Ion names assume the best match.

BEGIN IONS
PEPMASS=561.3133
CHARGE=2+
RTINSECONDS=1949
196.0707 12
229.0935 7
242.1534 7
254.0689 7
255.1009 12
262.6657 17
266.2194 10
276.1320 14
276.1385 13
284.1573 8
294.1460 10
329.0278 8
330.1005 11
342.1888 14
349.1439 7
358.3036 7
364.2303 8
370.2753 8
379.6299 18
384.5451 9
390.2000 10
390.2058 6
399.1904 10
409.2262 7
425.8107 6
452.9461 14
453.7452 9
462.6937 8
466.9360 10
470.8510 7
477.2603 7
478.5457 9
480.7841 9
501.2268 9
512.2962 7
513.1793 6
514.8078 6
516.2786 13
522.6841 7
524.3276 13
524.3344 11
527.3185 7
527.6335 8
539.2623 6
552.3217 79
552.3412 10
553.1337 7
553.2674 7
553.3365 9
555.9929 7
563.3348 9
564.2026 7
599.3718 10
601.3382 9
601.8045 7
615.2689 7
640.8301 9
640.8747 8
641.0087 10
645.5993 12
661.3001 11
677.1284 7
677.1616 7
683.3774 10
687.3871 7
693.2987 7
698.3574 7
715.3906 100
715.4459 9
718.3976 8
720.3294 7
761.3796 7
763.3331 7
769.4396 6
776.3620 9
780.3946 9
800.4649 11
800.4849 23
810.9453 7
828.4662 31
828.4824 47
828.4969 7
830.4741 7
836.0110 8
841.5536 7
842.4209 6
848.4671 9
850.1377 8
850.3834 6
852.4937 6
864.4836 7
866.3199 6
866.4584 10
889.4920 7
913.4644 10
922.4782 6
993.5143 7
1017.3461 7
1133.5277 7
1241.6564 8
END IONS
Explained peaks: 294.1460 = y2; 683.3774 = y5; 342.1888 = b3; 552.3217 = b5; 715.3906 = b6; 828.4662 = b7; 276.1320 = y2-18; 390.2000 = y3-17; 553.2674 = y4-17; 698.3574 = b6-17; 524.3344 = a5
Candidates:
- RGQPIYIQF (prob. 0.95)
Formula: C53H80N14O13
Monoisotopic mass: 1120.6029 Da
Mass error: +8.1 ppm
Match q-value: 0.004
Protein match: Polypyrimidine tract-binding protein 1 (Ptbp1, P17225)
Protein positions: 121-129
Stretches of unproven order: R1-Q3, Q8-F9

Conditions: The sample derives from Mus musculus. Sample conditions: material: plasma; extract: endogenous peptide extract. Digestion protocol: none (no protease). The instrument was timsTOF HT.